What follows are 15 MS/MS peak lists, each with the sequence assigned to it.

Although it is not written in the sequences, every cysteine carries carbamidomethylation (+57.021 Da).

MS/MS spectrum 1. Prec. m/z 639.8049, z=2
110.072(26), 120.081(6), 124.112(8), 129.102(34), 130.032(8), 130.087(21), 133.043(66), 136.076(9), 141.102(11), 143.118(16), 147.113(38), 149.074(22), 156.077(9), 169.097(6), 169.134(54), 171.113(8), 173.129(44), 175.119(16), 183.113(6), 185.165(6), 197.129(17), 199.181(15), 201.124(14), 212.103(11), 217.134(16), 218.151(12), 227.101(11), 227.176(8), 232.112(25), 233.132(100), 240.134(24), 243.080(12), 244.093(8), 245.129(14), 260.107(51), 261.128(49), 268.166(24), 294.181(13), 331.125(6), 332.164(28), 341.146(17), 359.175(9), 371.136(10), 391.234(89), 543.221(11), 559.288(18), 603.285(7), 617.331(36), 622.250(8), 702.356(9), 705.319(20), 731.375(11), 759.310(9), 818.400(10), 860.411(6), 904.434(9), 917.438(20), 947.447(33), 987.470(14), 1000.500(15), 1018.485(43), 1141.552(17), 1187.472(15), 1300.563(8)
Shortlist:
1. M[Oxidation]LASENPEPFK (high)
Chemical formula: C56H87N13O19S
Explained peaks:
120.081 → Imm-F
129.102 → y1-H2O
130.087 → y1-NH3
147.113 → y1
197.129 → b2-CH4SO
233.132 → a2
261.128 → b2
268.166 → b3-CH4SO
294.181 → y2
331.125 → internal SEN
332.164 → b3
341.146 → internal ENP
391.234 → y3
617.331 → y5
731.375 → y6
860.411 → y7
947.447 → y8
1018.485 → y9

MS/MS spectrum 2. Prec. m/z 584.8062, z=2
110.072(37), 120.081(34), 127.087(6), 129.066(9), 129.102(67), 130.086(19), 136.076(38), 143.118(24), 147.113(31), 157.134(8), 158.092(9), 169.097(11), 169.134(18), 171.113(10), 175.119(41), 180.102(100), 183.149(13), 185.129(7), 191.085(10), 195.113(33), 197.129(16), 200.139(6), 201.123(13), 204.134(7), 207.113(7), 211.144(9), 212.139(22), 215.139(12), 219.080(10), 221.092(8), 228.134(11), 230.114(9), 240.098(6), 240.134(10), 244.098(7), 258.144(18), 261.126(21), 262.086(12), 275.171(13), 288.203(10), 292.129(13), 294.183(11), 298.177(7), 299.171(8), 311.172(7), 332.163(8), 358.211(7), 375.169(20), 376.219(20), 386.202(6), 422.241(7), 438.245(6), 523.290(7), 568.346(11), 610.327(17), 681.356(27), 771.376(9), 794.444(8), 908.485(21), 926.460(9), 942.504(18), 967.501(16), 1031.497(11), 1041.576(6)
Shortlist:
1. IM[Oxidation]NLASFTQK (high)
Chemical formula: C51H85N13O16S
Explained peaks:
120.081 → Imm-F
129.102 → y1-H2O
130.086 → y1-NH3
147.113 → y1
197.129 → b2-CH4SO
258.144 → y2-NH3
261.126 → b2
275.171 → y2
299.171 → internal NLA
311.172 → b3-CH4SO
358.211 → y3-H2O
375.169 → b3
376.219 → y3
386.202 → internal NLAS
523.290 → y4
681.356 → y6
794.444 → y7
908.485 → y8

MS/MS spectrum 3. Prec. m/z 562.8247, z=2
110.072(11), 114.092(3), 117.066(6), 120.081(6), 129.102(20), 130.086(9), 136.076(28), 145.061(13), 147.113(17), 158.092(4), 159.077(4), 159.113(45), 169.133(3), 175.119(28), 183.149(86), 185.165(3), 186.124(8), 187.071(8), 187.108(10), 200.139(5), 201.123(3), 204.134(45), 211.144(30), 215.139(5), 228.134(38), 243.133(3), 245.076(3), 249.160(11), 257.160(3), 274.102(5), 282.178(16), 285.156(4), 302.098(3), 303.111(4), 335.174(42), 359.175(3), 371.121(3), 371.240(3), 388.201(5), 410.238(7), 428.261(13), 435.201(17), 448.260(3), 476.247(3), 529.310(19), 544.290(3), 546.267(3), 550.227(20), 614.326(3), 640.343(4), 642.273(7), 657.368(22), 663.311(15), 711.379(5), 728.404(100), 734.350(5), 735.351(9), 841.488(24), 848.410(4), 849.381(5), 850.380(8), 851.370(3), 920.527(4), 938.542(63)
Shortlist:
1. SVPIAQTGPVR (high)
Chemical formula: C49H85N15O15
Explained peaks:
158.092 → y1-NH3
159.113 → a2
175.119 → y1
187.108 → b2
257.160 → y2-NH3
282.178 → internal PIA
371.240 → y3
410.238 → internal PIAQ
428.261 → y4
529.310 → y5
640.343 → y6-NH3
657.368 → y6
711.379 → y7-NH3
728.404 → y7
841.488 → y8
920.527 → y9-H2O
938.542 → y9

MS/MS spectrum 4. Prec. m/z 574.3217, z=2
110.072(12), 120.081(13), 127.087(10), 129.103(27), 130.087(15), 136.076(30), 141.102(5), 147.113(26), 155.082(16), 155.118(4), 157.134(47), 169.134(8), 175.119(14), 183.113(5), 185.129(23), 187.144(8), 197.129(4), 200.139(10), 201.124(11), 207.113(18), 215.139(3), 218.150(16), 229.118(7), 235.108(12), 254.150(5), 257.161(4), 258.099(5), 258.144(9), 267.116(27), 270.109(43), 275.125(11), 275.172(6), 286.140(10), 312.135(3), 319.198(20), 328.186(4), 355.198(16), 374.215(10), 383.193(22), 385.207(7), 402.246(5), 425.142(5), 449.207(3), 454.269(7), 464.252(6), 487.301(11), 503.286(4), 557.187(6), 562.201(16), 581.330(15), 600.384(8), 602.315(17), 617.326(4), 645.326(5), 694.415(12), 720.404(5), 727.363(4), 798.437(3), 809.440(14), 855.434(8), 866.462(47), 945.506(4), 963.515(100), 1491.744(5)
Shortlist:
1. IAPGDLVYTAK (high)
Chemical formula: C53H86N12O16
Explained peaks:
127.087 → internal PG-CO
129.103 → y1-H2O
130.087 → y1-NH3
136.076 → Imm-Y
147.113 → y1
155.082 → internal PG
157.134 → a2
185.129 → b2
200.139 → y2-H2O
201.124 → y2-NH3
218.150 → y2
229.118 → internal DL
270.109 → internal PGD
286.140 → internal GDL
319.198 → y3
328.186 → internal DLV
383.193 → internal PGDL
385.207 → internal GDLV
464.252 → y4-H2O
581.330 → y5
645.326 → internal PGDLVY
694.415 → y6
809.440 → y7
866.462 → y8
945.506 → y9-H2O
963.515 → y9

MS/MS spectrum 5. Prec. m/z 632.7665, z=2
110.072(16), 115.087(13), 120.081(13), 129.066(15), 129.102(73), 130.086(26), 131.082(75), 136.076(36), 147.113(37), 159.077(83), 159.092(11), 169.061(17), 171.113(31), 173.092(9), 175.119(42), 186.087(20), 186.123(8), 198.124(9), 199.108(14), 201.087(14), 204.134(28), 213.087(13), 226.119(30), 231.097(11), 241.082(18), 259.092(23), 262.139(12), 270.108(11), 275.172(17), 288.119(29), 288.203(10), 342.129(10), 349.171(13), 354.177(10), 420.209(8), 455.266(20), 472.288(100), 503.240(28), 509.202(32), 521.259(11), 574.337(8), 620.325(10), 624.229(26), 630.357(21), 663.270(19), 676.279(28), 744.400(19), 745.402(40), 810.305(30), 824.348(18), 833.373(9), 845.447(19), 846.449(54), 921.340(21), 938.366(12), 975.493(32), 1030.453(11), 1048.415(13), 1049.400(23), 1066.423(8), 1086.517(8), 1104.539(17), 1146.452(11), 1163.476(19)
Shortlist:
1. TPQQWDCSDK (high)
Chemical formula: C52H77N15O20S
Explained peaks:
129.102 → y1-H2O
130.086 → y1-NH3
147.113 → y1
159.092 → Imm-W
171.113 → a2
199.108 → b2
262.139 → y2
349.171 → y3
354.177 → internal PQQ
509.202 → y4
624.229 → y5
810.305 → y6
921.340 → y7-NH3
938.366 → y7
1048.415 → y8-H2O
1049.400 → y8-NH3
1066.423 → y8
1146.452 → y9-NH3
1163.476 → y9

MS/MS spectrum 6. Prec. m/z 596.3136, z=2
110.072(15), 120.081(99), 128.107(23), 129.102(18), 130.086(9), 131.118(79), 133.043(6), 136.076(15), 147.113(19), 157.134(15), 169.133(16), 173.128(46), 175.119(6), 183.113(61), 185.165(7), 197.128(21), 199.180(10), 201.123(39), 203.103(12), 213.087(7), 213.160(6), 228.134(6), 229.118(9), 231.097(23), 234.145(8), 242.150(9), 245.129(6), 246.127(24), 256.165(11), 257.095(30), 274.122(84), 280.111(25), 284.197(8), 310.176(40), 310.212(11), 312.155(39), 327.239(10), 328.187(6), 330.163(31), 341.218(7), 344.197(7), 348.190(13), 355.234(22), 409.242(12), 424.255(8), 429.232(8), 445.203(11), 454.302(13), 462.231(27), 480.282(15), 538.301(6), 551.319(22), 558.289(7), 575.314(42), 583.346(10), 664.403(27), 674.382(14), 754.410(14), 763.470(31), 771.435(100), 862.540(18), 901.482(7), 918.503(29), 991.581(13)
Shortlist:
1. LCFPVLNNSK (high)
Chemical formula: C53H86N14O15S
Explained peaks:
120.081 → Imm-F
129.102 → y1-H2O
130.086 → y1-NH3
133.043 → Imm-C(cam)
147.113 → y1
234.145 → y2
246.127 → a2
274.122 → b2
310.212 → internal PVL
344.197 → internal FPV
348.190 → y3
424.255 → internal PVLN
445.203 → y4-NH3
462.231 → y4
538.301 → internal PVLNN
558.289 → y5-NH3
575.314 → y5
674.382 → y6
754.410 → y7-NH3
771.435 → y7
901.482 → y8-NH3
918.503 → y8

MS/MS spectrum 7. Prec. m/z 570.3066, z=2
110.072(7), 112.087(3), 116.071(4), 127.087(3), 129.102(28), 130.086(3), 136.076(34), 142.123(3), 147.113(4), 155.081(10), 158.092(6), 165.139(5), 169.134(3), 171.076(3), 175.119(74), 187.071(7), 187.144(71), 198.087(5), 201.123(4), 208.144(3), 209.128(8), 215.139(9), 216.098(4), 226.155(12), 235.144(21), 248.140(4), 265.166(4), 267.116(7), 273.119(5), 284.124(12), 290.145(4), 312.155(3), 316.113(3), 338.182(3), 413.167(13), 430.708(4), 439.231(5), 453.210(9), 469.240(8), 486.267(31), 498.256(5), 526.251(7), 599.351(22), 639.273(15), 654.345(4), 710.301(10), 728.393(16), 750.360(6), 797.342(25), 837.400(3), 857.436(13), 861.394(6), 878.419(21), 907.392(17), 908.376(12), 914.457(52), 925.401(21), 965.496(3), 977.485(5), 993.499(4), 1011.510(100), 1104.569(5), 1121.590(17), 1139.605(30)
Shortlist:
1. KPGEELPVDR (high)
Chemical formula: C49H82N14O17
Explained peaks:
112.087 → Imm-R-NH3
127.087 → internal PG-CO
155.081 → internal PG
158.092 → y1-NH3
175.119 → y1
187.071 → internal GE
208.144 → b2-H2O
209.128 → b2-NH3
226.155 → b2
265.166 → b3-H2O
273.119 → y2-NH3
284.124 → internal PGE
290.145 → y2
312.155 → internal PVD
316.113 → internal GEE
413.167 → internal PGEE
469.240 → y4-NH3
486.267 → y4
526.251 → internal PGEEL
599.351 → y5
654.345 → b6
728.393 → y6
857.436 → y7
914.457 → y8
965.496 → b9
993.499 → y9-H2O
1011.510 → y9
1139.605 → p

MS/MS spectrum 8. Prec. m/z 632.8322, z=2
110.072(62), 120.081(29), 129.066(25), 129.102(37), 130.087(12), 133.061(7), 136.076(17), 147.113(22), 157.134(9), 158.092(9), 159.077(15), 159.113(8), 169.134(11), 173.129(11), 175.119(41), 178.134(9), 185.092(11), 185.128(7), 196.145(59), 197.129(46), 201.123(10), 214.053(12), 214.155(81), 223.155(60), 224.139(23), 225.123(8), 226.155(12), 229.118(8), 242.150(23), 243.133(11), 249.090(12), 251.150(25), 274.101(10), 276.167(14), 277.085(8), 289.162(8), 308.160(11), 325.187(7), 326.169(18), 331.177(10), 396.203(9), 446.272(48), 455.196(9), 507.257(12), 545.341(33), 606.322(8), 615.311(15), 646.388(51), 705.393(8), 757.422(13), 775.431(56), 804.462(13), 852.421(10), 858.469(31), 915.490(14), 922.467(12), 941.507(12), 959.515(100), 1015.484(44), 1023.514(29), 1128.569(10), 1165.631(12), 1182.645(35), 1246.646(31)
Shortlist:
1. QITM[Oxidation]ETVGLTR (high)
Chemical formula: C52H93N15O19S
Explained peaks:
158.092 → y1-NH3
175.119 → y1
214.155 → a2
224.139 → b2-H2O
225.123 → b2-NH3
242.150 → b2
276.167 → y2
325.187 → b3-H2O
326.169 → b3-NH3
446.272 → y4
545.341 → y5
646.388 → y6
757.422 → y7-H2O
775.431 → y7
858.469 → y8-CH4SO
922.467 → y8
959.515 → y9-CH4SO
1023.514 → y9

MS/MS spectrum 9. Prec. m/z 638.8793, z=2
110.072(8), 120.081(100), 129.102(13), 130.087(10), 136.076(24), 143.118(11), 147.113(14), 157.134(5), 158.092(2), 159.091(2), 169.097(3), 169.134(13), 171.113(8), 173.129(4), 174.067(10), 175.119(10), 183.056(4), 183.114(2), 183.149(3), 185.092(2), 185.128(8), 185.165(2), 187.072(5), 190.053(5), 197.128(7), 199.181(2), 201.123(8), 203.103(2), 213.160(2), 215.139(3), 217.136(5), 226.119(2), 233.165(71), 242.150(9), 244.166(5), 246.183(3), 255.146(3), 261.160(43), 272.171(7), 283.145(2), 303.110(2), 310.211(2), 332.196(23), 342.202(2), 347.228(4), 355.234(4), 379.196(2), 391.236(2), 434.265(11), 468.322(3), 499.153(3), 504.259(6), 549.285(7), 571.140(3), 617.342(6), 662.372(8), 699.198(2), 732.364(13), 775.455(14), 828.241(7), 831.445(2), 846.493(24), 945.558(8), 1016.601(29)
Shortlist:
1. FIAVALLDSTVK (high)
Chemical formula: C60H101N13O17
Explained peaks:
120.081 → Imm-F
129.102 → y1-H2O
130.087 → y1-NH3
143.118 → internal AV-CO
147.113 → y1
157.134 → internal IA-CO
171.113 → internal AV
173.129 → internal TV-CO
183.114 → internal TV-H2O
185.128 → internal IA
201.123 → internal TV
233.165 → a2
242.150 → internal AVA
246.183 → y2
261.160 → b2
332.196 → b3
342.202 → internal LLD
347.228 → y3
355.234 → internal IAVA
434.265 → y4
549.285 → y5
662.372 → y6
775.455 → y7
846.493 → y8
945.558 → y9
1016.601 → y10

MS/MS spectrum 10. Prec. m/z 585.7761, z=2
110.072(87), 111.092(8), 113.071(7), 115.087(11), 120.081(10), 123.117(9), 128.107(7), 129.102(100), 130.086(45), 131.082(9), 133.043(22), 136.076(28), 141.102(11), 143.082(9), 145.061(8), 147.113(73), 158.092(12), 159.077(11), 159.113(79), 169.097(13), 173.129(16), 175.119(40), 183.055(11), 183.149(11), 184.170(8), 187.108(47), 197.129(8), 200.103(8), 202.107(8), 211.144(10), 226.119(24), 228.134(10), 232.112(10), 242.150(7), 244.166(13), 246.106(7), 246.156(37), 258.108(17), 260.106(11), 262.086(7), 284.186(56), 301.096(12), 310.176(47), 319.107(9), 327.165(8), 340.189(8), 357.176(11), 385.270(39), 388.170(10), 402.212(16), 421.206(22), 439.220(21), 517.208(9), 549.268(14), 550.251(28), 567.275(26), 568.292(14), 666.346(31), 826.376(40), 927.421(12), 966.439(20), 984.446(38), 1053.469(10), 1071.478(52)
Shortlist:
1. VSGTCVQEYK (high)
Chemical formula: C49H79N13O18S
Explained peaks:
129.102 → y1-H2O
130.086 → y1-NH3
131.082 → internal GT-CO
133.043 → Imm-C(cam)
136.076 → Imm-Y
145.061 → internal SG
147.113 → y1
159.077 → internal GT
159.113 → a2
169.097 → b2-H2O
187.108 → b2
226.119 → b3-H2O
228.134 → internal VQ
232.112 → internal CV-CO
246.106 → internal SGT
258.108 → internal QE
260.106 → internal CV
262.086 → internal TC
301.096 → internal GTC-H2O
310.176 → y2
319.107 → internal GTC
327.165 → b4-H2O
357.176 → internal VQE
421.206 → y3-H2O
439.220 → y3
517.208 → internal CVQE
549.268 → y4-H2O
550.251 → y4-NH3
567.275 → y4
666.346 → y5
826.376 → y6
927.421 → y7
966.439 → y8-H2O
984.446 → y8
1053.469 → y9-H2O
1071.478 → y9

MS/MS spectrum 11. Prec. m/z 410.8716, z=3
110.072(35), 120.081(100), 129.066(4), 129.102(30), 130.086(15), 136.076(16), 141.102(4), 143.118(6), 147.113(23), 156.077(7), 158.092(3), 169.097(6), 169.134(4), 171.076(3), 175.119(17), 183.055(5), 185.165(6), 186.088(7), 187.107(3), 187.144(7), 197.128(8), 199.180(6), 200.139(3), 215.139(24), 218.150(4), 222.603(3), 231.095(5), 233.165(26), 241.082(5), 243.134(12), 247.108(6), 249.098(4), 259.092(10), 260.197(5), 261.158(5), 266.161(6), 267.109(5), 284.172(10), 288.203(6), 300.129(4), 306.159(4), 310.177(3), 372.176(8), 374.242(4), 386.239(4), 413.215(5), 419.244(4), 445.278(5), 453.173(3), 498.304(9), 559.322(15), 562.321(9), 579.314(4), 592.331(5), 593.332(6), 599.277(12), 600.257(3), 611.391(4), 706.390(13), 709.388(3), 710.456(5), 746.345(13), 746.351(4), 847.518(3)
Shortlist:
1. IEEIFGEEHK (high)
Chemical formula: C55H83N13O19
Explained peaks:
110.072 → Imm-H
120.081 → Imm-F
129.102 → y1-H2O
130.086 → y1-NH3
147.113 → y1
215.139 → a2
231.095 → internal EE-CO
233.165 → internal IF-CO
241.082 → internal EE-H2O
243.134 → b2
249.098 → internal EH-H2O
259.092 → internal EE
261.158 → internal IF
266.161 → y2-H2O
267.109 → internal EH
284.172 → y2
372.176 → b3
413.215 → y3
453.173 → internal GEEH
599.277 → y5
746.345 → y6

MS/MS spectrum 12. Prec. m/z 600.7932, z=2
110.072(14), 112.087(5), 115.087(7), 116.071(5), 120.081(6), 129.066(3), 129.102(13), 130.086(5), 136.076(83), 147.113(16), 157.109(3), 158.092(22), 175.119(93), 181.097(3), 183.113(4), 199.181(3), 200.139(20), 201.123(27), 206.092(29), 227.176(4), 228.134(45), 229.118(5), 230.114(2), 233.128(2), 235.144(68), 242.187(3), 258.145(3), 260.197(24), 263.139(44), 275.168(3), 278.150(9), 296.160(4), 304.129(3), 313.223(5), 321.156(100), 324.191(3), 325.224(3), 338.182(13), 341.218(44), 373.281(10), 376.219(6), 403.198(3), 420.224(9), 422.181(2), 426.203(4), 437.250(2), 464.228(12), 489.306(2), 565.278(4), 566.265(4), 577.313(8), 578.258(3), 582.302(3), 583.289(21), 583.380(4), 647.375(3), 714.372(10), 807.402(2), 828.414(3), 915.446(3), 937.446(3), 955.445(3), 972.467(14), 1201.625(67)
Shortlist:
1. DIGSNHLSAMR (high)
Chemical formula: C48H81N17O17S
Explained peaks:
110.072 → Imm-H
112.087 → Imm-R-NH3
157.109 → y1-H2O
158.092 → y1-NH3
175.119 → y1
201.123 → a2
229.118 → b2
258.145 → a3
304.129 → b6-NH3++
338.182 → internal HLS
403.198 → internal LSAM
464.228 → y4
577.313 → y5
714.372 → y6
828.414 → y7
915.446 → y8
955.445 → y9-NH3
972.467 → y9

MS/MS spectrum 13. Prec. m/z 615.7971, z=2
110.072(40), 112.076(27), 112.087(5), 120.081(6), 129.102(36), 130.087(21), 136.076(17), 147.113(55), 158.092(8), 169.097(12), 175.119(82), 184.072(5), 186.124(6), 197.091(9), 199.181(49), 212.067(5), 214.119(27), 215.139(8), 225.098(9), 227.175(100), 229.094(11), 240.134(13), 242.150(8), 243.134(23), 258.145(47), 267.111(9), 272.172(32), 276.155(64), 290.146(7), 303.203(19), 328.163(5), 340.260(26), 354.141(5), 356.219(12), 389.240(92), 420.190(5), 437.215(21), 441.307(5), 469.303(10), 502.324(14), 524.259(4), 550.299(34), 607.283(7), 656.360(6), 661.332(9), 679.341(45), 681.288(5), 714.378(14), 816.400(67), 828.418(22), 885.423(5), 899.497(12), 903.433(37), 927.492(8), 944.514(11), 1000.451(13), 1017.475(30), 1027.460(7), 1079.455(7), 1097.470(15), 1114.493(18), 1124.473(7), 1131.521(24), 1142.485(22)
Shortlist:
1. VNNSHEIFDR (high)
Chemical formula: C52H79N17O18
Explained peaks:
110.072 → Imm-H
112.087 → Imm-R-NH3
120.081 → Imm-F
158.092 → y1-NH3
175.119 → y1
186.124 → a2
197.091 → b2-NH3
214.119 → b2
290.146 → y2
328.163 → b3
354.141 → internal SHE
420.190 → y3-NH3
437.215 → y3
550.299 → y4
607.283 → p-NH3++
661.332 → y5-H2O
679.341 → y5
816.400 → y6
885.423 → y7-H2O
903.433 → y7
1000.451 → y8-NH3
1017.475 → y8
1114.493 → y9-NH3
1131.521 → y9

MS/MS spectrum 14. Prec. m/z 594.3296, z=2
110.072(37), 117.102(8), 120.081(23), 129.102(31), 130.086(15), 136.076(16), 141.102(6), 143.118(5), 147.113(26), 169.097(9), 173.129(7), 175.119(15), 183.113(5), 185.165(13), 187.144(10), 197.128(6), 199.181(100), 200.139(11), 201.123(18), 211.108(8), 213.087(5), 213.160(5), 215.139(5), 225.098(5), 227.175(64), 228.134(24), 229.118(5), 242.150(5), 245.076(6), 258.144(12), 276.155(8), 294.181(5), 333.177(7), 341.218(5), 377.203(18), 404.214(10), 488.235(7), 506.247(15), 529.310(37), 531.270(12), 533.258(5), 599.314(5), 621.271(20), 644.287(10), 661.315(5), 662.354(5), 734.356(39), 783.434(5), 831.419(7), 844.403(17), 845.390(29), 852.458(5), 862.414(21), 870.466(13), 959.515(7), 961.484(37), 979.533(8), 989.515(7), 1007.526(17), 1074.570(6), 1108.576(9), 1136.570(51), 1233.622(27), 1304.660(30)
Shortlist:
1. LLVQLDETEK (high)
Chemical formula: C52H90N12O19
Explained peaks:
129.102 → y1-H2O
130.086 → y1-NH3
147.113 → y1
185.165 → internal LV-CO
199.181 → a2
200.139 → internal VQ-CO
201.123 → internal LD-CO
213.160 → internal LV
227.175 → b2
228.134 → internal VQ
229.118 → internal LD
242.150 → internal QL
245.076 → internal DE
258.144 → y2-H2O
276.155 → y2
341.218 → internal LVQ
377.203 → y3
488.235 → y4-H2O
506.247 → y4
621.271 → y5
734.356 → y6
844.403 → y7-H2O
845.390 → y7-NH3
862.414 → y7
961.484 → y8
1074.570 → y9

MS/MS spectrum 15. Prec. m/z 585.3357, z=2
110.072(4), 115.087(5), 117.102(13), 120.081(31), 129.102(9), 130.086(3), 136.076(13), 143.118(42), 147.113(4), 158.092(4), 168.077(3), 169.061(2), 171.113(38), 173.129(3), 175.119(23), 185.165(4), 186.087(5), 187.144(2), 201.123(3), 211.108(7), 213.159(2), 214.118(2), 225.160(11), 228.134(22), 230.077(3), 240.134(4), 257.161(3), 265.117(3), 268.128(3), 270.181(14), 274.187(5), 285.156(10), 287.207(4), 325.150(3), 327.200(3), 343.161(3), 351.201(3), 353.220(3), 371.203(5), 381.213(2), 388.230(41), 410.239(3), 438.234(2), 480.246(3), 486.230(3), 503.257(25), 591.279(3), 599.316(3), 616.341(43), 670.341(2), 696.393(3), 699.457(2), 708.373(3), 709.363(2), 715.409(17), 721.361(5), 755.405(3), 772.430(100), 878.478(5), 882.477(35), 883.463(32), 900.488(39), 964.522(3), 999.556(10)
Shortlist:
1. GLVQGVLDNVR (high)
Chemical formula: C50H88N16O16
Explained peaks:
143.118 → a2
158.092 → y1-NH3
171.113 → b2
175.119 → y1
185.165 → internal LV-CO
186.087 → internal QG
213.159 → internal LV
214.118 → internal NV
228.134 → internal VQ
230.077 → internal DN
257.161 → y2-NH3
270.181 → b3
274.187 → y2
285.156 → internal VQG
343.161 → internal LDN
371.203 → y3-NH3
381.213 → b4-NH3
388.230 → y3
438.234 → b5-NH3
486.230 → y4-NH3
503.257 → y4
599.316 → y5-NH3
616.341 → y5
715.409 → y6
755.405 → y7-NH3
772.430 → y7
878.478 → b9-H2O
882.477 → y8-H2O
883.463 → y8-NH3
900.488 → y8
999.556 → y9

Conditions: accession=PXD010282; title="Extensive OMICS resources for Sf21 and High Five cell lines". The study's record names Spodoptera frugiperda and Trichoplusia ni. Peptides were produced with trypsin as the protease. Multiply charged fragments may be listed at their singly charged m/z, since the data were charge-deconvoluted.